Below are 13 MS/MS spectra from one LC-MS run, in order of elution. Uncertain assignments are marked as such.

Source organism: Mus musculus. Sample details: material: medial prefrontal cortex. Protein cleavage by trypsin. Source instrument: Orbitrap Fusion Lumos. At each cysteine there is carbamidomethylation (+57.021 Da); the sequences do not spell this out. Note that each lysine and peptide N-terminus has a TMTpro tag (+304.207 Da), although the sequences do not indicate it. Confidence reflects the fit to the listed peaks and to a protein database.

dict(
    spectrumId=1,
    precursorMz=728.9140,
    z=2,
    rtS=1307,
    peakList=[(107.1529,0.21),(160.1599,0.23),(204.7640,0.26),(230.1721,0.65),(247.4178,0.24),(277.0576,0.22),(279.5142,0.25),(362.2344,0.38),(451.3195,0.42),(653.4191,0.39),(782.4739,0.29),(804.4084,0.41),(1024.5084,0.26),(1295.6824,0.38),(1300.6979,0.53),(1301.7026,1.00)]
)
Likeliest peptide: GPSEETTK
Assignment confidence: 50%
Other candidates: anything else - 50%
Annotation:
  362.2344 b1
  451.3195 y1
  653.4191 y3
  804.4084 b5

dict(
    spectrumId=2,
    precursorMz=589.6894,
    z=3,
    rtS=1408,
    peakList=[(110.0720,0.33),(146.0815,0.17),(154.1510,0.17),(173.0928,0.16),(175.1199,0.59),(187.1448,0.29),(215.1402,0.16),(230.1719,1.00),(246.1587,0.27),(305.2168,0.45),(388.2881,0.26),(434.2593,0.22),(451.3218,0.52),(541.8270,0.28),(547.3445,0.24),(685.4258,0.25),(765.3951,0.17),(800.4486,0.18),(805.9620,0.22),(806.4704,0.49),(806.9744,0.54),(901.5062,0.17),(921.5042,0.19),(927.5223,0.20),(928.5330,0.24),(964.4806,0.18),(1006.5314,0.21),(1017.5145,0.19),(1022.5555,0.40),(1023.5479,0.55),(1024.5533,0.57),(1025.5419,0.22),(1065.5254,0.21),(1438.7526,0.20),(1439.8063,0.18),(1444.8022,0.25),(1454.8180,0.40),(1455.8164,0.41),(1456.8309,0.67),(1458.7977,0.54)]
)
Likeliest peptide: EKTDAYK
Assignment confidence: 90%
Annotation:
  305.2168 intact tag
  434.2593 b1
  451.3218 y1
  541.8270 b4^2
  685.4258 y3
  800.4486 y4
  901.5062 y5

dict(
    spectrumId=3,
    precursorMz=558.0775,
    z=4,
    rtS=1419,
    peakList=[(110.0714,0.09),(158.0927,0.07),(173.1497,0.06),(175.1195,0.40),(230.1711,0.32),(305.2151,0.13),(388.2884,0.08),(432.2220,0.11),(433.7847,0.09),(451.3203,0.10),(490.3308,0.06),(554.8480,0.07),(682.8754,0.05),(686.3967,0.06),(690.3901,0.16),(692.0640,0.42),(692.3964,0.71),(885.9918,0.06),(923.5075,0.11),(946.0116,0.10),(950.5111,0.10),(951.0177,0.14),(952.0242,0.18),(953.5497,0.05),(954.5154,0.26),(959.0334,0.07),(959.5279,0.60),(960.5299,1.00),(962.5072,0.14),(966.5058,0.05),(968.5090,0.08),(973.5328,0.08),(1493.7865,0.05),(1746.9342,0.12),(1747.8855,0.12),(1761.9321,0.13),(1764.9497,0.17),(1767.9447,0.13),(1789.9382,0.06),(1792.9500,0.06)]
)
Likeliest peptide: unassigned

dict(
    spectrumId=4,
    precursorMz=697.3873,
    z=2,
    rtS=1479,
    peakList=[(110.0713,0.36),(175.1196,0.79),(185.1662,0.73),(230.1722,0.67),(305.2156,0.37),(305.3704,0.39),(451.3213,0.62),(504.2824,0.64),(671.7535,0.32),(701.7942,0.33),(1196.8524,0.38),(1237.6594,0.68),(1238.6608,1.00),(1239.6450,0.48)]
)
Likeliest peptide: not identified

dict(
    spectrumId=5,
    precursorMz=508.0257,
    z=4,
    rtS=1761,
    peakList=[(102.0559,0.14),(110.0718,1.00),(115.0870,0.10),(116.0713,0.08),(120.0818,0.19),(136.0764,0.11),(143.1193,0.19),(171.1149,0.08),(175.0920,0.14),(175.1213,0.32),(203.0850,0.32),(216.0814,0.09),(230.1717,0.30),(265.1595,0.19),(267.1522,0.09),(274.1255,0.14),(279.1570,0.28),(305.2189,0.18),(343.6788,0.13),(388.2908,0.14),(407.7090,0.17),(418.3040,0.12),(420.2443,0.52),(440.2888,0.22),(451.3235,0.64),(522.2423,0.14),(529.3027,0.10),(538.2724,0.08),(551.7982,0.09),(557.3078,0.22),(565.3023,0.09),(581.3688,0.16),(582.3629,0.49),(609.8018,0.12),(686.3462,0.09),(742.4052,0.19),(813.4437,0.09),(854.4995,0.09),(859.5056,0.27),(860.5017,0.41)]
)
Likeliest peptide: unassigned

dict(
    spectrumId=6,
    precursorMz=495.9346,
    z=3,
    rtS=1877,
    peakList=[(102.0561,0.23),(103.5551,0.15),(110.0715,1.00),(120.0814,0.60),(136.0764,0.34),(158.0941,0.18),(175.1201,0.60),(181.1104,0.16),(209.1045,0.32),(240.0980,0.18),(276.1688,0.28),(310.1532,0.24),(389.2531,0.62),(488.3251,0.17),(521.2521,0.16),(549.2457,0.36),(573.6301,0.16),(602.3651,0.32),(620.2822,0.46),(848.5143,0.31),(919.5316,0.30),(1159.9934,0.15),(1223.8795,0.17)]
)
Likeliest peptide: unassigned

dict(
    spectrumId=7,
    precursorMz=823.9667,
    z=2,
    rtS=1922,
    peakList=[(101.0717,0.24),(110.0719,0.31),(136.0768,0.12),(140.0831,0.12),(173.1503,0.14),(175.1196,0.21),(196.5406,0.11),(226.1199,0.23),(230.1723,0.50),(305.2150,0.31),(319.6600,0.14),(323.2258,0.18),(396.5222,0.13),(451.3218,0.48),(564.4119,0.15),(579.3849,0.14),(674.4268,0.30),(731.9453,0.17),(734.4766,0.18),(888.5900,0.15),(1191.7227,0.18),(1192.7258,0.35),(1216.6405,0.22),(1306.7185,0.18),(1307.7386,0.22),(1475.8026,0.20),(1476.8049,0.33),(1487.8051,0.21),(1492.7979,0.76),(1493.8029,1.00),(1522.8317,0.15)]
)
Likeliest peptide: not identified

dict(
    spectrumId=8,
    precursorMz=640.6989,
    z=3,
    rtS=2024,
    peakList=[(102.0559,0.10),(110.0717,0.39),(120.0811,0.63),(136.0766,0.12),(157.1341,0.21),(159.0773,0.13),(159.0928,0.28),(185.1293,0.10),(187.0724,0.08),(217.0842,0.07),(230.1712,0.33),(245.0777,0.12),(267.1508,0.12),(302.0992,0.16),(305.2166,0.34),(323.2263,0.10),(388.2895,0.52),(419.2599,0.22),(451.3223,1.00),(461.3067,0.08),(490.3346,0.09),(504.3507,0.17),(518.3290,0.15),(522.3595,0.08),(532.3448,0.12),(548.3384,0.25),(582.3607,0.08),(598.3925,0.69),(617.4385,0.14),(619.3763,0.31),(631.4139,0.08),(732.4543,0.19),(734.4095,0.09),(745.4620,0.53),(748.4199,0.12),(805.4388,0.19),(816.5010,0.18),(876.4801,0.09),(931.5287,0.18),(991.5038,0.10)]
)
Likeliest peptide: NSLEGIFCLMK
Assignment confidence: 60%
Other candidates: anything else - 40%
Annotation:
  102.0559 imm. E
  120.0811 imm. F
  305.2166 intact tag
  419.2599 b1
  451.3223 y1
  582.3607 y2
  619.3763 b3
  748.4199 b4
  805.4388 b5

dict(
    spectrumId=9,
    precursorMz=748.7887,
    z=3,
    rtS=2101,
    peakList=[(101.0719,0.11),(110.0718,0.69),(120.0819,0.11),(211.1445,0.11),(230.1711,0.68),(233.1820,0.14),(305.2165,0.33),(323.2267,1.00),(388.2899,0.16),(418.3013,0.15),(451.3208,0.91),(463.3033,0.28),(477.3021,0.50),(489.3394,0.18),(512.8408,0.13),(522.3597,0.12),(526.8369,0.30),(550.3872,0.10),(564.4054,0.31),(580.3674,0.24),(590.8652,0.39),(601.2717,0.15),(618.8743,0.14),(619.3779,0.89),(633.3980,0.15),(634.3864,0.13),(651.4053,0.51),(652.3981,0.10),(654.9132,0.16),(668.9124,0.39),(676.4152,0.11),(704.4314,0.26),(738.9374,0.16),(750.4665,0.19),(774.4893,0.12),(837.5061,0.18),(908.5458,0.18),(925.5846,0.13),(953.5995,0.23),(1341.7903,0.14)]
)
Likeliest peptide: unknown

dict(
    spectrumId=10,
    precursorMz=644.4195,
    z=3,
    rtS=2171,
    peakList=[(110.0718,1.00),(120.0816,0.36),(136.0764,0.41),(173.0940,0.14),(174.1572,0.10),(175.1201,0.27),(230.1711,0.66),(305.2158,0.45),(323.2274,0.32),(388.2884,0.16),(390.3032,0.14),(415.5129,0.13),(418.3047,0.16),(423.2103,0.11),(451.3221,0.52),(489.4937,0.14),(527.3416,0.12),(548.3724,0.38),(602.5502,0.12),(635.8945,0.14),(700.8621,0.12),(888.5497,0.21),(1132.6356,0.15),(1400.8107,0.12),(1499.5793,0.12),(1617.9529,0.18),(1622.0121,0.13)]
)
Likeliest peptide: unassigned

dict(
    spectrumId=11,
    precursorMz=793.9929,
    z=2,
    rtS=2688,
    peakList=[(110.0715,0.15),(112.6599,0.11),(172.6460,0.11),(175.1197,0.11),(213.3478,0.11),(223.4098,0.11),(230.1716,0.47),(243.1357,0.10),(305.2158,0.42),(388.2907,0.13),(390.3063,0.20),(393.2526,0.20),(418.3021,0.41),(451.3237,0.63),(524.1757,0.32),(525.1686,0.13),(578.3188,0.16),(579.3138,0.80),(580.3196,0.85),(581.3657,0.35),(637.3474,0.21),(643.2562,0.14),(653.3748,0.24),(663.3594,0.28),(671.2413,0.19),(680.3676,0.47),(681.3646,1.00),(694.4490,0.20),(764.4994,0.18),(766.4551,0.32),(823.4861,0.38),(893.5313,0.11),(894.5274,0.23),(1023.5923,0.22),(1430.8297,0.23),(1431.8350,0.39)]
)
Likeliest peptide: LYIEAEIK
Assignment confidence: 90%
Annotation:
  305.2158 intact tag
  390.3063 a1
  418.3021 b1
  451.3237 y1
  581.3657 b2
  694.4490 b3
  764.4994 y4
  823.4861 b4
  893.5313 y5
  894.5274 b5

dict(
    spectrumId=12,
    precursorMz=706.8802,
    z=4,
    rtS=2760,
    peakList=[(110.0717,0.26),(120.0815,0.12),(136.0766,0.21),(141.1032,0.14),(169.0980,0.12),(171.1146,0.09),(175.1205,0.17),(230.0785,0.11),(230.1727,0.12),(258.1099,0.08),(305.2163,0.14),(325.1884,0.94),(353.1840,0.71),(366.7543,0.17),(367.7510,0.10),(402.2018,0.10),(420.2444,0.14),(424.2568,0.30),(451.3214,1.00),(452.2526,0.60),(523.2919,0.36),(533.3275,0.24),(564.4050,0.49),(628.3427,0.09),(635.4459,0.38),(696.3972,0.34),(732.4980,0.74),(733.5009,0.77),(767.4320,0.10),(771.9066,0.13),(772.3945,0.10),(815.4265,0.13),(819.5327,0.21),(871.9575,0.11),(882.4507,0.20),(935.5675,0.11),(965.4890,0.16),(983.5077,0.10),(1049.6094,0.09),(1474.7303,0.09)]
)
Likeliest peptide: none found

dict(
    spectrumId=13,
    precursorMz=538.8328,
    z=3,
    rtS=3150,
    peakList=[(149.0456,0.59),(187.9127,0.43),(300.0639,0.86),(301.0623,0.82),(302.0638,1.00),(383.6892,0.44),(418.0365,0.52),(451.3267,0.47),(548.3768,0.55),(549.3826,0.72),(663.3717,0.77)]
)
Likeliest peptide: unidentified